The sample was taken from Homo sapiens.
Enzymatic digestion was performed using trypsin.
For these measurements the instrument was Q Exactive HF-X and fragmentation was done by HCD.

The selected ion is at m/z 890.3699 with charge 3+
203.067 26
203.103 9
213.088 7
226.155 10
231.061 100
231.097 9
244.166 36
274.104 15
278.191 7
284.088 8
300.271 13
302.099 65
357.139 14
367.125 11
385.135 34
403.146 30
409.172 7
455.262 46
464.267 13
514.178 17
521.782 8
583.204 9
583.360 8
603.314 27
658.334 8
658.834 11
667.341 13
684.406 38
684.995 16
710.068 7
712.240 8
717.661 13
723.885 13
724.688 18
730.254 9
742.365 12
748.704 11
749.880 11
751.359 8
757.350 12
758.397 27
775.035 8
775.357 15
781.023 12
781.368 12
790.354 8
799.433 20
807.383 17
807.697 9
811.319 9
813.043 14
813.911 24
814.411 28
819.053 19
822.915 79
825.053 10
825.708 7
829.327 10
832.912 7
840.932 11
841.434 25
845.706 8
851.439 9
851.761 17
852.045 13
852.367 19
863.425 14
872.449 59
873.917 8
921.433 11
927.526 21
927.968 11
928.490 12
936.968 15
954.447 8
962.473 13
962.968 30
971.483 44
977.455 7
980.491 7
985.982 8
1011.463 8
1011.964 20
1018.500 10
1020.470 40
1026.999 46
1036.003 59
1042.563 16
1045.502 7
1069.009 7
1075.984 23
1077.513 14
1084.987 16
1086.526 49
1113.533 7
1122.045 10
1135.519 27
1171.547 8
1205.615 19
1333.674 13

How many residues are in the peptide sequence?
The peptide is 22 residues long.

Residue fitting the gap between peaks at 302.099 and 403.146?
The step is 101.047; threonine (T) has residue mass 101.048 and matches it.

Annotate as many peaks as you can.
y2 +PK at 244.166 | y4 +PN at 455.262 | y5 +K at 583.360 | y6 +T at 684.406 | y7 +D at 799.433 | y8 +K at 927.526 | y8²⁺ at 464.267 | y9 +D at 1042.563 | y9²⁺ at 521.782 | y10 +Y at 1205.615 | y10²⁺ at 603.314 | y11 +Q at 1333.674 | y11²⁺ at 667.341 | y12²⁺ +L at 723.885 | y13²⁺ +S[+79.9663] at 807.383 | y15²⁺ +VE at 921.433 | b2 +DD at 231.061 | b3 +A at 302.099 | b4 +T at 403.146 | y2-H2O at 226.155 | y11-H2O²⁺ at 658.334 | y11-NH3²⁺ at 658.834 | y13-H3PO4²⁺ at 758.397 | y14-H3PO4²⁺ at 822.915 | y15-H3PO4²⁺ at 872.449 | y16-H3PO4²⁺ at 936.968 | y16-NH3²⁺ at 977.455 | y17-H3PO4²⁺ at 1020.470 | y18-H3PO4²⁺ at 1084.987 | y19-H3PO4²⁺ at 1135.519 | b3-H2O at 284.088 | b4-H2O at 385.135 | b5-H2O at 514.178 | b7-H3PO4 at 730.254 | b8-H3PO4 at 829.327 | a2 at 203.067 | a3 at 274.104 | internal TE-CO at 203.103 | internal TE-H2O at 213.088 | internal TE at 231.097

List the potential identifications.
DDATES[+79.9663]EVES[+79.9663]LQYDKDTKPNPK (very strong)

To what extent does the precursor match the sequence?
By calculation the m/z is 890.3683, which means an error of +1.8 ppm.

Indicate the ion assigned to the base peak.
Ion: b2. m/z: 231.061. Corresponds to the first 2 residues (DD), charge 1+.

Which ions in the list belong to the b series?
b2, b3 and b4.